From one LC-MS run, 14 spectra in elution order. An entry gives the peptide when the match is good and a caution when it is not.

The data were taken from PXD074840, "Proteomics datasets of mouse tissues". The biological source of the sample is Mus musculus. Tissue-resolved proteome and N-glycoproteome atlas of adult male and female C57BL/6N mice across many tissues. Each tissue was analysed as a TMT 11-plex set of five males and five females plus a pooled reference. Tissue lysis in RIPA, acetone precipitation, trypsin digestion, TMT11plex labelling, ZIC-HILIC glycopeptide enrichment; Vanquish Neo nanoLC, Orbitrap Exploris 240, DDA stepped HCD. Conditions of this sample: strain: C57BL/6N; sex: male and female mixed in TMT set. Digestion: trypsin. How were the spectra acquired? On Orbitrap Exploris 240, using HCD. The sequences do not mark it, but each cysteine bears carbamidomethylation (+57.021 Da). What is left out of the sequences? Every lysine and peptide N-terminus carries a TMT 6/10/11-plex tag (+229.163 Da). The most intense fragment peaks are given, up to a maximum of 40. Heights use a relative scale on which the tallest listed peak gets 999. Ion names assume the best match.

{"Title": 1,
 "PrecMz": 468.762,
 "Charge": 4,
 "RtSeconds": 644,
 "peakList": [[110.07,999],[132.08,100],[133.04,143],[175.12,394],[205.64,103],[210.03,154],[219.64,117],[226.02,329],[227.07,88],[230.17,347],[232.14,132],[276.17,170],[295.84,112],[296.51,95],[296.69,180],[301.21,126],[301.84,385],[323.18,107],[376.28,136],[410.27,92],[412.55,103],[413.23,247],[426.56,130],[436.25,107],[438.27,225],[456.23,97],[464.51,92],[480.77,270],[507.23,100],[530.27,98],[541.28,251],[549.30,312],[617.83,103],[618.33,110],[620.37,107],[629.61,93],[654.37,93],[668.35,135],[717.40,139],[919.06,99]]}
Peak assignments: 110.07: imm H, 219.64: b2++, 230.17: intact tag, 301.21: b1, 376.28: y1, 410.27: a2, 438.27: b2, 464.51: prec-NH3++++, 480.77: y6++, 549.30: y7++, 617.83: y8++, 618.33: b9-NH3++, 620.37: b4-H2O, 668.35: y9++, 717.40: y4
Ranked matches:
#1 AHVTHHSRPEDK [near certain]
Cleavages seen: 8 of 11; Stretches of unproven order: S7-R8, P9-D11

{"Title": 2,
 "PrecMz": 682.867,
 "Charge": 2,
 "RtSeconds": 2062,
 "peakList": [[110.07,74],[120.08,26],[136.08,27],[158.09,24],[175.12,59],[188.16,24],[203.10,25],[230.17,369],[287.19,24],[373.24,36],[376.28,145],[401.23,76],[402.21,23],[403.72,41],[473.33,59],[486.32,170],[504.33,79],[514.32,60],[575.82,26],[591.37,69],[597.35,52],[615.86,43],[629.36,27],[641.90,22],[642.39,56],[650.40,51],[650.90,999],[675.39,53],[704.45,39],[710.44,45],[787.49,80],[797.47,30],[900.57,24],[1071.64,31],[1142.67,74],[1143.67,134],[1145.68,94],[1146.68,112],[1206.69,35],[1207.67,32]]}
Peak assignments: 136.08: imm Y, 230.17: intact tag, 376.28: y1
Ranked matches:
#1 SYCYVSK [toss-up]

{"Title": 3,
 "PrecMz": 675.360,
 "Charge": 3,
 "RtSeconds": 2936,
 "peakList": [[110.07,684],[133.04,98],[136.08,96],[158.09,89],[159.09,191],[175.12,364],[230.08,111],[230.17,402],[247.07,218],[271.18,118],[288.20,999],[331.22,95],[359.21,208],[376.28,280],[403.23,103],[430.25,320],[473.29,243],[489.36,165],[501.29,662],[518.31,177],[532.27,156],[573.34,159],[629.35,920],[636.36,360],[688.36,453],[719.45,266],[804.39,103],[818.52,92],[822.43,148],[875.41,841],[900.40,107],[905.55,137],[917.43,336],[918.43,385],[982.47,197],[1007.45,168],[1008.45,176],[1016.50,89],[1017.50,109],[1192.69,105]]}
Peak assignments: 110.07: imm H, 133.04: imm C(cam), 136.08: imm Y, 159.09: imm W, 230.17: intact tag, 331.22: b1, 376.28: y1, 473.29: b3, 489.36: y2, 636.36: b4, 719.45: y4, 818.52: y5, 822.43: b5, 905.55: y6, 982.47: b6
Ranked matches:
#1 TAAYWCHSVTELK [near certain]
Cleavages seen: 10 of 12; Stretches of unproven order: T10-E11
Looks chimeric with: EAAQMDMVNDGVEDLR (3+, m/z 674.65): 175.12: y1, 288.20: y2, 403.23: y3, 430.25: b2, 501.29: b3, 532.27: y4, 629.35: b4, 688.36: y6, 875.41: b6, 917.43: y8, 1016.50: y9

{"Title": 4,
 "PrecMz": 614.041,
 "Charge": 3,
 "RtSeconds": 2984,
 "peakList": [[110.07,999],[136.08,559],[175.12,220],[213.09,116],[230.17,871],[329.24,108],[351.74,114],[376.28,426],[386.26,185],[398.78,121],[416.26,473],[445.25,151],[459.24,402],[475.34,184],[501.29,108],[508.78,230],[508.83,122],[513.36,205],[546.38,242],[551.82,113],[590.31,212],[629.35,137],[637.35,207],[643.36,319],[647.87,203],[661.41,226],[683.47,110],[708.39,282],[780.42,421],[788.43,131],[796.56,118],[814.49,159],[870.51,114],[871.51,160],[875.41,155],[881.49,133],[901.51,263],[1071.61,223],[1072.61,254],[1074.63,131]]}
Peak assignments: 136.08: imm Y, 230.17: intact tag, 376.28: y1, 398.78: b5++, 475.34: y2, 508.83: b7++, 546.38: y3, 647.87: b9++, 661.41: y4, 683.47: b4, 796.56: b5, 881.49: y6
Ranked matches:
#1 RVVVLYGYDAVK [near certain]
Cleavages seen: 8 of 11; Stretches of unproven order: R1-V4

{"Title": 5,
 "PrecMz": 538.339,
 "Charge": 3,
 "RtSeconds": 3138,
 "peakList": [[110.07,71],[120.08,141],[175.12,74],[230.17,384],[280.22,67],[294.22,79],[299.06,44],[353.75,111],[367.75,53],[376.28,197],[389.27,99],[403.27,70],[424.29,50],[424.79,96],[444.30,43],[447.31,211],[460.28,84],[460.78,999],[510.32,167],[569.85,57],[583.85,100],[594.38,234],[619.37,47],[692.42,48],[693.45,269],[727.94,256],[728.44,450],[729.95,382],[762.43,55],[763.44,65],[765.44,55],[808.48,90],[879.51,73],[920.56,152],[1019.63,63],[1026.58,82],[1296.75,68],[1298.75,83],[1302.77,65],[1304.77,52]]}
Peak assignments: 120.08: imm F, 230.17: intact tag, 294.22: b1++, 367.75: b2++, 376.28: y1, 403.27: b3++, 447.31: y2, 460.78: b4++, 510.32: b5++, 583.85: b6++, 594.38: y3, 619.37: b7++, 693.45: y4, 808.48: y5, 879.51: y6, 920.56: b4, 1019.63: b5, 1026.58: y7
Ranked matches:
#1 KFADVFAK [near certain]
Cleavages seen: 7 of 7; Stretches of unproven order: none

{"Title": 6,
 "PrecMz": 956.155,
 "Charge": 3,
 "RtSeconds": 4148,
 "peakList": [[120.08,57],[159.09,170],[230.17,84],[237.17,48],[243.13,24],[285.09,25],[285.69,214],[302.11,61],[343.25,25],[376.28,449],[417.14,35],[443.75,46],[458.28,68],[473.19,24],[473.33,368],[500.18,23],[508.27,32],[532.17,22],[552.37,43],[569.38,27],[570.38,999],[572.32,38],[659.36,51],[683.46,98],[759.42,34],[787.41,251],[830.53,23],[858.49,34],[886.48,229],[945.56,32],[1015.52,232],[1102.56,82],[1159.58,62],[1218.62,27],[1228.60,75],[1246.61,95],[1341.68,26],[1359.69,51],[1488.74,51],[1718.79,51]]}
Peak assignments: 120.08: imm F, 230.17: intact tag, 376.28: y1, 1228.60: y9, 1341.68: y10
Ranked matches:
#1 VCKDCYQIISGFTDSEEK [toss-up]

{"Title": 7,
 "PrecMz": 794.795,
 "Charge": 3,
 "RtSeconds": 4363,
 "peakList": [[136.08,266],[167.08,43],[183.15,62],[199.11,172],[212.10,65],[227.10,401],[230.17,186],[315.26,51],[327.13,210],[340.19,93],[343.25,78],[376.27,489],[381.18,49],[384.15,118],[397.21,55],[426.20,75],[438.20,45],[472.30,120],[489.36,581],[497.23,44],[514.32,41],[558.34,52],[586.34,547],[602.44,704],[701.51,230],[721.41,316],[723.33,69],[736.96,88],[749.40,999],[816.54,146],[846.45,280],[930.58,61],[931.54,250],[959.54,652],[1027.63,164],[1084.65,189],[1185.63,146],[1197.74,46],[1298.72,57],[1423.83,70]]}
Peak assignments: 136.08: imm Y, 199.11: internal-PE-CO, 212.10: internal-PN, 227.10: internal-PE, 230.17: intact tag, 315.26: a1, 327.13: internal-PND, 340.19: internal-IPE, 343.25: b1, 376.27: y1, 384.15: internal-GPND, 397.21: internal-PELG, 426.20: internal-PNDV, 472.30: b2, 489.36: y2, 514.32: y7++, 558.34: a3, 586.34: b3, 602.44: y3, 701.51: y4, 721.41: a4, 749.40: b4, 816.54: y5, 846.45: b5, 930.58: y6, 931.54: a6, 959.54: b6, 1027.63: y7, 1084.65: y8, 1185.63: b8, 1197.74: y9, 1298.72: b9, 1423.83: y11
Ranked matches:
#1 LENYPIPELGPNDVLLK [near certain]
Cleavages seen: 15 of 16; Stretches of unproven order: P7-E8

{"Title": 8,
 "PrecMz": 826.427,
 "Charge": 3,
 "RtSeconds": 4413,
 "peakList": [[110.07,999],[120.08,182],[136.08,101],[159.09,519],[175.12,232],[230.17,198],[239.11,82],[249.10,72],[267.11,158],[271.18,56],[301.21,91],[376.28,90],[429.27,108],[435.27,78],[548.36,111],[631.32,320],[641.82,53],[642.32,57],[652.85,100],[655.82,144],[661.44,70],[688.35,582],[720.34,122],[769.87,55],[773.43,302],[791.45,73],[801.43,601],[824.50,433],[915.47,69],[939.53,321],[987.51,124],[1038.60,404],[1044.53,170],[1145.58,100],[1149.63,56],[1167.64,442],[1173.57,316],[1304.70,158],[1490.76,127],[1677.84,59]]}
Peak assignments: 110.07: imm H, 120.08: imm F, 136.08: imm Y, 159.09: imm W, 175.12: y1, 230.17: intact tag, 239.11: internal-EH-CO, 249.10: internal-EH-H2O, 267.11: internal-EH, 271.18: y2-NH3, 301.21: b1, 429.27: b2, 435.27: y3, 548.36: y4, 631.32: b4, 652.85: y10++, 655.82: b10++, 661.44: y5, 688.35: b5, 720.34: b11++, 769.87: b12++, 773.43: a6, 801.43: b6, 824.50: y6, 939.53: y7, 987.51: b7, 1038.60: y8, 1044.53: b8, 1145.58: a9, 1149.63: y9-H2O, 1167.64: y9, 1173.57: b9, 1304.70: y10, 1490.76: y12
Ranked matches:
#1 AQSDGIWGEHEVDYILFLR [near certain]
Cleavages seen: 16 of 18; Stretches of unproven order: S3-D4, F17-L18

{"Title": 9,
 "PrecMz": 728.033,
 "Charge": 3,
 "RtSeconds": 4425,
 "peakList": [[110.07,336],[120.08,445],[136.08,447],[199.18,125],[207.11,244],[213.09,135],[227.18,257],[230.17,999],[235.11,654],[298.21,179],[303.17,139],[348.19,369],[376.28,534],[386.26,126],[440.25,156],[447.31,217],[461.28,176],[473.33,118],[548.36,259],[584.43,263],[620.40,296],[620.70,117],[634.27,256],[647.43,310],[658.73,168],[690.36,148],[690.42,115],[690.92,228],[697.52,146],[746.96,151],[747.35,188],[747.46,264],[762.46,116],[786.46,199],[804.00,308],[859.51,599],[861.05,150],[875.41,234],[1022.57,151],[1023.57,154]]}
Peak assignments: 120.08: imm F, 230.17: intact tag, 634.27: b3, 690.36: y6, 747.35: b4, 875.41: b5
Ranked matches:
#1 DECLQFTANALALAMER [very likely]
Cleavages seen: 4 of 16; Stretches of unproven order: D1-C3, F6-L11, A12-R17

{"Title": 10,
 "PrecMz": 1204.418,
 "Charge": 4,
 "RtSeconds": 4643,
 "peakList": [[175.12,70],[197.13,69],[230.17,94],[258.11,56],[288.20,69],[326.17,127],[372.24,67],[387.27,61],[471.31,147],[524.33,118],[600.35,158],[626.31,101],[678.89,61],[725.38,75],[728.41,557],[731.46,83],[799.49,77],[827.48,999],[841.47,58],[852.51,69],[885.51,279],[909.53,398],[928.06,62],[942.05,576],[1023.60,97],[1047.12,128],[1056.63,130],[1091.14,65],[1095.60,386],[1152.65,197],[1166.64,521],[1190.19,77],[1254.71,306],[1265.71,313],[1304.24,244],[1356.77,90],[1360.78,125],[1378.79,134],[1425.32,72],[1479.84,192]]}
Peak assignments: 175.12: y1, 197.13: internal-VP, 230.17: intact tag, 258.11: internal-EQ, 288.20: y2, 326.17: internal-PVE, 372.24: b2, 387.27: y3, 471.31: b3, 524.33: y4, 600.35: b4, 626.31: internal-PLSQAE, 728.41: b5, 731.46: internal-PYKI, 799.49: a6, 827.48: b6, 852.51: y7, 885.51: b12++, 909.53: y8, 942.05: b13++, 1023.60: b8, 1047.12: b15++, 1095.60: y9, 1152.65: b9, 1166.64: y10, 1190.19: b18++, 1254.71: b19++, 1265.71: y11, 1304.24: b20++, 1360.78: b21++, 1378.79: y12, 1479.84: y13
Ranked matches:
#1 AAVEQVPVEPYKIPLSQAEVIQEGSDVTLVAWGTQVHVIR [near certain]
Cleavages seen: 25 of 39; Stretches of unproven order: A1-A2, P7-V8, P10-K12, P14-L15, S16-A18, Q22-V27, T34-V36

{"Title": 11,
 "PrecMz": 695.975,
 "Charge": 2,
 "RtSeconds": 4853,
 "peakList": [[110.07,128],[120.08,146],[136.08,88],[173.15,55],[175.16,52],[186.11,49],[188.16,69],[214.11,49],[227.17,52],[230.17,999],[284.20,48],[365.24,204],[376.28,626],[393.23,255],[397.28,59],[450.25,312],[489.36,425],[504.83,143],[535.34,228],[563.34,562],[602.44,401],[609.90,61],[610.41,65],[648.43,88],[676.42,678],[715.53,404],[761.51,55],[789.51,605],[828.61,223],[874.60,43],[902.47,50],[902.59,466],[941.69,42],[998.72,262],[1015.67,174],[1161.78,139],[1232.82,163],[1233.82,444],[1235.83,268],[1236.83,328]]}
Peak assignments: 136.08: imm Y, 227.17: internal-LL, 230.17: intact tag, 284.20: internal-GLL, 365.24: a1, 376.28: y1, 393.23: b1, 397.28: internal-GLLL, 450.25: b2, 489.36: y2, 535.34: a3, 563.34: b3, 602.44: y3, 648.43: a4, 676.42: b4, 715.53: y4, 761.51: a5, 789.51: b5, 828.61: y5, 874.60: a6, 902.59: b6, 941.69: y6, 998.72: y7, 1015.67: b7
Ranked matches:
#1 YGLLLLLK [near certain]
Cleavages seen: 7 of 7; Stretches of unproven order: none

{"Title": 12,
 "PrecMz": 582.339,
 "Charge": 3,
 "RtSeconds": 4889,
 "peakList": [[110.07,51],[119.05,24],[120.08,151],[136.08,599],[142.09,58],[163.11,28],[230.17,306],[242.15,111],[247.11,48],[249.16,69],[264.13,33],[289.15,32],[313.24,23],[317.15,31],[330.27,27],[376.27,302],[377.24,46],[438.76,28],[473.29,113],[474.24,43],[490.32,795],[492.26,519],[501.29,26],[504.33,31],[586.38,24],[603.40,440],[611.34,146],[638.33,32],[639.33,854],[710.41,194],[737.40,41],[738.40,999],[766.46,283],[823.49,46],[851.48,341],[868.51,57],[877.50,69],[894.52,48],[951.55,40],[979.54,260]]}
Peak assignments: 120.08: imm F, 136.08: imm Y, 230.17: intact tag, 242.15: internal-LQ, 376.27: y1, 377.24: b1, 473.29: y2-NH3, 490.32: y2, 492.26: b2, 586.38: y3-NH3, 603.40: y3, 611.34: a3, 639.33: b3, 710.41: a4, 738.40: b4, 766.46: y4, 823.49: a5, 851.48: b5, 877.50: y5-NH3, 894.52: y5, 951.55: a6, 979.54: b6
Ranked matches:
#1 FDFVLQYLNK [near certain]
Cleavages seen: 9 of 9; Stretches of unproven order: none

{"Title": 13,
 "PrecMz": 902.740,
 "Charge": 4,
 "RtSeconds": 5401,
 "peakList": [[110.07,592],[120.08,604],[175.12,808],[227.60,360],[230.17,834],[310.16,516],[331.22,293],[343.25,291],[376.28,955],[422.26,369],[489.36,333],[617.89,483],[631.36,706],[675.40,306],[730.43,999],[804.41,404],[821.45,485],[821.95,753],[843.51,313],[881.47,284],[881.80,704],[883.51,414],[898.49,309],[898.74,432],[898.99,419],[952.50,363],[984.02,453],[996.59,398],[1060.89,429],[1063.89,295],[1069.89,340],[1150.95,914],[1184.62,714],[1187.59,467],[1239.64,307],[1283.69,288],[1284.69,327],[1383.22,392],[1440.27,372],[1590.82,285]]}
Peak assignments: 120.08: imm F, 175.12: y1, 230.17: intact tag, 331.22: b1, 617.89: y8++, 631.36: b4, 675.40: y9++, 730.43: b5, 821.45: y11++, 821.95: y11++ isotope, 843.51: b6, 898.49: prec-NH3++++, 898.74: prec-NH3++++ isotope, 898.99: prec-NH3++++ 2nd isotope, 952.50: y13++, 984.02: b16++, 1069.89: b24+++, 1187.59: b19++, 1239.64: y18++, 1383.22: y21++
Ranked matches:
#1 TVSNVISSIVFGDRFDYEDKEFLSLLR [very likely]
Cleavages seen: 11 of 26; Stretches of unproven order: V2-N4, S7-I9, V10-R14, F15-D16, Y17-E18, K20-S24

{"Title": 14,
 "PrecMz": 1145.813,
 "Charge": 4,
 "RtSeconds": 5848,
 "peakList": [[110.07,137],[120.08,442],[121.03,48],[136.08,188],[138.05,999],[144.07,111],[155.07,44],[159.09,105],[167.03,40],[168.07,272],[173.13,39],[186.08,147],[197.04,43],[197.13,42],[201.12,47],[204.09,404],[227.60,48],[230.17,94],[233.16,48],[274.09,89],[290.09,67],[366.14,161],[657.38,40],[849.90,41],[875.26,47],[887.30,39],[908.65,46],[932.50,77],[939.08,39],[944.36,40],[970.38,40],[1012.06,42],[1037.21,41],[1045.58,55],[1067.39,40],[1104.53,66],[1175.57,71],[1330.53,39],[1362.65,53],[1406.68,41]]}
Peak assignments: 110.07: imm H, 120.08: imm F, 159.09: imm W, 230.17: intact tag, 657.38: b4, 932.50: b7, 1045.58: b8, 1104.53: y9, 1175.57: y10, 1406.68: b24++
Ranked matches:
#1 AELNFGAITLNSMDATSERDFVAEFLFWASLCMTHLSR [toss-up]